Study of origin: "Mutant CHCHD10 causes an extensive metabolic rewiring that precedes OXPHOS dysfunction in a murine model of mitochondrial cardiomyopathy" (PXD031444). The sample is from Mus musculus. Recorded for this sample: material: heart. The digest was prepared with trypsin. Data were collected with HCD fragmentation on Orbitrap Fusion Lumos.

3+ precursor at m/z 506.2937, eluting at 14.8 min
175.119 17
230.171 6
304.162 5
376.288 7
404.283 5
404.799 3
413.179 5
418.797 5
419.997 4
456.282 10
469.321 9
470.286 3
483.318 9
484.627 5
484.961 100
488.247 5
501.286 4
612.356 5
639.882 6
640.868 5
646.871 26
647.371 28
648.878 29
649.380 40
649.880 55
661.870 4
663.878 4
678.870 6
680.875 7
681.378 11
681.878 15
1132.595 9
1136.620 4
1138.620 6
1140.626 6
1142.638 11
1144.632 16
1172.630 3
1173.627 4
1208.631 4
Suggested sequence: [TMTpro]-VK[TMTpro]EM[Oxidation]TER
Assignment confidence: high, 90%
Modified residues: a TMTpro tag on the N-terminus, a TMTpro tag on K2 and oxidation on M4; Elemental formula: C52[13C]14H115N13[15N]4O20S; Theoretical neutral mass: 1515.8576 Da; Mass error: +1.1 ppm; Cleavages seen: 5 of 6; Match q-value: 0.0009; Measured neutral mass: 1515.859 Da
Explained peaks: {"175.119": "y1", "304.162": "y2", "376.288": "a1", "404.283": "b1", "418.797": "b2²⁺", "483.318": "b3²⁺", "484.961": "prec-CH4SO³⁺", "488.247": "y4-CH4SO"}